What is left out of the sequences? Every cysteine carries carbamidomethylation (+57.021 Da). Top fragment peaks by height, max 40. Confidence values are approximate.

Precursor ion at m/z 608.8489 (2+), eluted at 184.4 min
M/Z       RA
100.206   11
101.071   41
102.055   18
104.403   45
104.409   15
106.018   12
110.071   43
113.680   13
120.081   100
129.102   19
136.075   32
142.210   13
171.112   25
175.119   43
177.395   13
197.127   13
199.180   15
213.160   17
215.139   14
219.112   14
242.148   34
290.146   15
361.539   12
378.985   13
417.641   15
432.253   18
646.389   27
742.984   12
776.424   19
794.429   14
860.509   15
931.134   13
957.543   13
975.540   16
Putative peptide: GALDTLTIGLSR - 90%
Elemental formula: C52H93N15O18
Error: +0.8 ppm
Cleavages seen: 5 of 11
Source protein: Oxidoreductase YgfF (L490_4457, A0ABR4RL85)
Protein's organism: Bordetella bronchiseptica
Identified fragments:
175.119,y1
101.071,a2
242.148,b3
646.389,y6
432.253,y4
975.540,y9
860.509,y8
957.543,y9-H2O

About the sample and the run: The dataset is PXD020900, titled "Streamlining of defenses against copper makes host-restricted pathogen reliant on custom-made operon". Sampled organism(s): Bordetella bronchiseptica. Recorded for this sample: material: cells; medium: Stainer-Scholte medium. Digested with trypsin. The experiment used Q Exactive as its mass spectrometer.